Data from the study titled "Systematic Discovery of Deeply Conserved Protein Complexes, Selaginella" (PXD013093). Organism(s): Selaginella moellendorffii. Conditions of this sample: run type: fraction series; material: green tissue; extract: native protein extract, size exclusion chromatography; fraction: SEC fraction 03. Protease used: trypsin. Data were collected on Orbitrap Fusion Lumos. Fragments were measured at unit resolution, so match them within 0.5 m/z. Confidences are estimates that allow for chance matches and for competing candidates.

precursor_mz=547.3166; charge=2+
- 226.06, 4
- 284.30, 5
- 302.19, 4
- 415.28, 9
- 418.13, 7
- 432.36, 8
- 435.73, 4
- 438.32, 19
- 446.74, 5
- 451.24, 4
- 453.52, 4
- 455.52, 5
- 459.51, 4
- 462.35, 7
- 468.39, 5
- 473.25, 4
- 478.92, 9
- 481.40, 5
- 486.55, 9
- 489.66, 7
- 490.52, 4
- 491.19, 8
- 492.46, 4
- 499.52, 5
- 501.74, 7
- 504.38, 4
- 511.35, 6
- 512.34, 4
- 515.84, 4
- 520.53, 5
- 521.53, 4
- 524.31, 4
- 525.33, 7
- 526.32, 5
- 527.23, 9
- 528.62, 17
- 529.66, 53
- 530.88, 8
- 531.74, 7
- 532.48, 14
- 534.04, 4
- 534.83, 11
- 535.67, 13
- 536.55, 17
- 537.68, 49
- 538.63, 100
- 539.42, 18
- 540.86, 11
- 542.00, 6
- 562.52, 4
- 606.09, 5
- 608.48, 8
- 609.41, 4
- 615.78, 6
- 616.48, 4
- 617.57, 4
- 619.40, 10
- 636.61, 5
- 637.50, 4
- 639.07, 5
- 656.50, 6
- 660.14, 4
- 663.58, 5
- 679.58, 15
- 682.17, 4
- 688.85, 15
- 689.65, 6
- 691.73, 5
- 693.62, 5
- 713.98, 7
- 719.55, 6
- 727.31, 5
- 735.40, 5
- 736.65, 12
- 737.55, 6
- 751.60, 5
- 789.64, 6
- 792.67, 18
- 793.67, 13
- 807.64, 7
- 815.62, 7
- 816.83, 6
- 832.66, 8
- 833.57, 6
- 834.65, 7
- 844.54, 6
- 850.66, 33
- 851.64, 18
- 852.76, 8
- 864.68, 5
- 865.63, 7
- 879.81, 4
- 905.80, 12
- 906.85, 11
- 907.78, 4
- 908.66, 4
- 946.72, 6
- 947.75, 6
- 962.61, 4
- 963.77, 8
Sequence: STIIAAVYQK
Match confidence: 0.99
Mods: none | Elemental formula: C50H84N12O15 | Theoretical neutral mass: 1092.6179 Da | Backbone bonds with an ion: 6 of 9 | Observed mass: 1092.619 Da | Residues whose order the peaks leave open: S1-T2, Y8-K10
Fragment matches:
b3-H2O	284.30
b4	415.28
y3	438.32
b5	486.55
y4	537.68
prec-H2O 2+	538.63
y5	608.48
y5 iso1	609.41
b7	656.50
y6	679.58
y7	792.67
y8	905.80